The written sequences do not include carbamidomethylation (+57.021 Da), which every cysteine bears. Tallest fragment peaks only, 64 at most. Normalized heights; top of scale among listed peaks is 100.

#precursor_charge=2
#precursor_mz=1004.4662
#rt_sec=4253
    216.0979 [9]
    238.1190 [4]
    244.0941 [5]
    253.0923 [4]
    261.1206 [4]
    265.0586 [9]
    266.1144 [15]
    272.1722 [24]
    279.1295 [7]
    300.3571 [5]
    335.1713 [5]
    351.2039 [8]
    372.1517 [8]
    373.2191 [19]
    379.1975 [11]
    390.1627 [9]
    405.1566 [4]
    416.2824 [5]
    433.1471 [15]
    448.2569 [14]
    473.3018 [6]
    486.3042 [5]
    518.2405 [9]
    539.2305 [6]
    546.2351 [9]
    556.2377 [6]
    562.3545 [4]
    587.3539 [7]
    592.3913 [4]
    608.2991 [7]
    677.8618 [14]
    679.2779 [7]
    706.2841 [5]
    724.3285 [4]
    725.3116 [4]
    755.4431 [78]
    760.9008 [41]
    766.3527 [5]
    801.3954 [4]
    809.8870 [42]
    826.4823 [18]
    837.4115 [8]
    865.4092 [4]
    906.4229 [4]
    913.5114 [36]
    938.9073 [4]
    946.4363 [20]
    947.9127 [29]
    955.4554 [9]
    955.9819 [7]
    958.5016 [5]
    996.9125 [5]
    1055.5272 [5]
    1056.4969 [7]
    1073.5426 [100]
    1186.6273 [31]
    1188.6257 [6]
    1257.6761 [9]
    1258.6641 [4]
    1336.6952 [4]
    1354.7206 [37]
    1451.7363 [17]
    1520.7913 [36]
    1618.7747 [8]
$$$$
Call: SSSQPS(+79.97)PAICSAPATLTPR
How sure: secure, 99%
Competing matches: none found
Modifications: phosphorylation on S6 | Chemical formula: C80H135N24O32PS | Theoretical neutral mass: 2006.9133 Da | Precursor error: +2.3 ppm | Intensity explained: 70% | Bond coverage: 11 of 18 | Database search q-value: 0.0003 | Source protein: Adrenocortical dysplasia protein homolog (ACD, Q96AP0) | Location: 311-329 | Taxon: Homo sapiens | Observed mass: 2006.918 Da
Fragment assignments: 1073.5426 y10 | 755.4431 y7 | 809.8870 y15++ | 760.9008 y15-H3PO4++ | 1354.7206 y13 | 1520.7913 y15-H3PO4 | 913.5114 y9 | 1186.6273 y11 | 272.1722 y2 | 373.2191 y3 | 826.4823 y8 | 433.1471 int. PS(+79.97)PA | 448.2569 y9-H2O++ | 677.8618 y13++ | 390.1627 b4 | 265.0586 int. PS(+79.97) | 546.2351 int. PS(+79.97)PAI | 216.0979 int. SQ | 1618.7747 y15 | 372.1517 b4-H2O | 837.4115 b9-H3PO4 | 587.3539 y5 | 556.2377 b6-H3PO4 | 244.0941 b3-H2O | 1055.5272 y10-H2O | 486.3042 y4 | 1336.6952 y13-H2O | 865.4092 y16-NH3++ | 724.3285 b8-H3PO4

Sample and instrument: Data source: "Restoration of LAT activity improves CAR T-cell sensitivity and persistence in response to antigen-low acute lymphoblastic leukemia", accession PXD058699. The biological material was derived from Homo sapiens. Experimental condition: strain: Jurkat (CD22BBz CAR clone) co-incubated with NALM6; material: cells; time: 15 min co-incubation; extract: phosphopeptides (TiO2 and Fe-NTA enrichment); fraction: high pH fraction 6. Digestion was done with trypsin. Precursors were fragmented using HCD; instrument: Q Exactive HF-X.